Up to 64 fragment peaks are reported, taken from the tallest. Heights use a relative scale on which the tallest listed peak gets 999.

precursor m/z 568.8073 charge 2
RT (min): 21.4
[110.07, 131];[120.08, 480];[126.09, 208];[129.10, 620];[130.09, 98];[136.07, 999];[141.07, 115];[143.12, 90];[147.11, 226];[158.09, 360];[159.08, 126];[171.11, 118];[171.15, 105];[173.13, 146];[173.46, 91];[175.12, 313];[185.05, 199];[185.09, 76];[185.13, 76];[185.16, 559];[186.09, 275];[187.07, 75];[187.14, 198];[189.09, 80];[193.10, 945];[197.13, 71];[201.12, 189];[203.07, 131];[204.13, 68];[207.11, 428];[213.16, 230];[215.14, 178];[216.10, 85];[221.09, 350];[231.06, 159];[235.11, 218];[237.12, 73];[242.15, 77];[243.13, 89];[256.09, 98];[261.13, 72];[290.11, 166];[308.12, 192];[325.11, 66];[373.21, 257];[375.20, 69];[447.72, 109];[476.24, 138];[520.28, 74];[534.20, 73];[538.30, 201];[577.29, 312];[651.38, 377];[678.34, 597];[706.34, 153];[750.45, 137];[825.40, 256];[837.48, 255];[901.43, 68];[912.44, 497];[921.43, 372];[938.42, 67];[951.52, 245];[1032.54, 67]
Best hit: NANSVIYVTR - 0.99
Molecular formula: C49H81N15O16
Intensity explained: 23%
Cleavages seen: 6 of 9
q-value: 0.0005
Specificity: one end was not made by the enzyme
Identified fragments:
| m/z | ion |
|---|---|
| 136.07 | Y immonium |
| 158.09 | a2 |
| 175.12 | y1 |
| 186.09 | b2 |
| 538.30 | y4 |
| 651.38 | y5 |
| 750.45 | y6 |
| 837.48 | y7 |
| 951.52 | y8 |

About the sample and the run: Experimental condition: organism: mouse gut microbiome with Escherichia coli spike-in; material: feces peptides spiked with E. coli peptides; treatment: 13C-labeled E. coli peptide spike-in; dose: 50 atom% 13C. Enzyme used for proteolysis: trypsin. MS instrument: Orbitrap Fusion | fragmentation: HCD.